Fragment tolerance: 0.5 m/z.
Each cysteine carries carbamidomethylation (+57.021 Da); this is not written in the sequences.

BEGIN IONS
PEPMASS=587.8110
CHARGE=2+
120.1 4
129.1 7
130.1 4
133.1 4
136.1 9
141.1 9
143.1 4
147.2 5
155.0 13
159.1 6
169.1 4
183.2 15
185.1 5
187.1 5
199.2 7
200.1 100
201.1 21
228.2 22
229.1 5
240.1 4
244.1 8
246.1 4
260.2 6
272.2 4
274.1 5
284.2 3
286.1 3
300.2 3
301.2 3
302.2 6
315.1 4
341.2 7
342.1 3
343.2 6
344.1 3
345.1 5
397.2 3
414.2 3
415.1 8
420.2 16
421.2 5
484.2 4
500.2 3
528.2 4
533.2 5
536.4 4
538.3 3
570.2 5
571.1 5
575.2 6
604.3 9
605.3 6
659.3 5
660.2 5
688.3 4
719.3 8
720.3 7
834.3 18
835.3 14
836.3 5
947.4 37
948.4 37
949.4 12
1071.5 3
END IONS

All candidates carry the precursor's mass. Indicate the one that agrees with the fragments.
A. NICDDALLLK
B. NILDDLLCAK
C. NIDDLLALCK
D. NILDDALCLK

NILDDALCLK, labeled D. Match counts for b and y ions: 4 for A, 8 for B, 7 for C and 11 for D.

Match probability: 99%
Interpreted peaks:
a2	200.1
y8	947.4
b2	228.2
y7	834.3
y3	420.2
y5	604.3
y6	719.3
b3	341.2
y1-H2O	129.1
y2	260.2
y3 iso1	421.2
b5	571.1
y1	147.2
y4	533.2